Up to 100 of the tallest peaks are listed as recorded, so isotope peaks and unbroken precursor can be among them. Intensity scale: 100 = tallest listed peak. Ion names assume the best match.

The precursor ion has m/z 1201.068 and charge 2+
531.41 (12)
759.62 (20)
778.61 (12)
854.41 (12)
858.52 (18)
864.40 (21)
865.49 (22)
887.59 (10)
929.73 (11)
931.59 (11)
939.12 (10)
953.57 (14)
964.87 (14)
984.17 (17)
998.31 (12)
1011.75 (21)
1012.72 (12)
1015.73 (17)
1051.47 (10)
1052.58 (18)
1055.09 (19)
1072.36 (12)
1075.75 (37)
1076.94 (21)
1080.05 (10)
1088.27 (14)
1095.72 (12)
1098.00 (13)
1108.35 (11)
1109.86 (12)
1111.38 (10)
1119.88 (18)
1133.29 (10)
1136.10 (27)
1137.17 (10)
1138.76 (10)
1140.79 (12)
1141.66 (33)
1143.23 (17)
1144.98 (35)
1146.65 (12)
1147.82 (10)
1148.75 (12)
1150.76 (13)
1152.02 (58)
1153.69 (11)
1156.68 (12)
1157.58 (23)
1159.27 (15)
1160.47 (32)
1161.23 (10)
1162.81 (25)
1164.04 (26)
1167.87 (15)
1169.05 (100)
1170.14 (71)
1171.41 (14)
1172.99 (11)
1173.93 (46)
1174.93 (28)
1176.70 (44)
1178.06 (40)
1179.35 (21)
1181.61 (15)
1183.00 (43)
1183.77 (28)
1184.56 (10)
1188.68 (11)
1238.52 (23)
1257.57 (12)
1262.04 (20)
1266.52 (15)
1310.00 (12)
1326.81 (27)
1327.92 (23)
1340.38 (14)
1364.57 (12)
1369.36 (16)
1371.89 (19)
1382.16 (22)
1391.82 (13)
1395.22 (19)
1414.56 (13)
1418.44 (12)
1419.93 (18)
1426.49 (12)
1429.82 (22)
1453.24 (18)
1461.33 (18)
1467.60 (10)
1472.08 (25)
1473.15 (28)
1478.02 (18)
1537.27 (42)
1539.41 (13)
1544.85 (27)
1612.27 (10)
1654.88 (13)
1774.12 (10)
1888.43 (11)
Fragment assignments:
  778.61 y(8)+
  865.49 y(9)+ +S
  1075.75 y(11)+ +PL
  1176.70 y(12)+ +T
  1391.82 y(14)+ +TN
  1326.81 b(14)+
  1076.94 y(11)+ M+1
  1327.92 b(14)+ M+1
Candidate: ETIGLGGPGNNTNTPLSGSGNNTTQ (prob. 90%)
Modified residues: none
Chemical formula: C96H157N31O41
Backbone bonds with an ion: 5 of 24
Protein: Uncharacterized protein (SELMODRAFT_437824, D8QTZ3)
Location: 174-198
Protein's organism: Selaginella moellendorffii
Precursor neutral mass: 2400.121 Da
Order not shown by the fragments: E1-N11, T12-N13, P15-L16, G18-Q25

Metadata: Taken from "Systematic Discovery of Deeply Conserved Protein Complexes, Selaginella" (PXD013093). Derived from Selaginella moellendorffii. Sample conditions: run type: fraction series; material: green tissue; extract: native protein extract, size exclusion chromatography; fraction: SEC fraction 05. Enzyme used for proteolysis: trypsin. Run on Orbitrap Fusion Lumos. Fragments were measured at unit resolution, so match them within 0.5 m/z.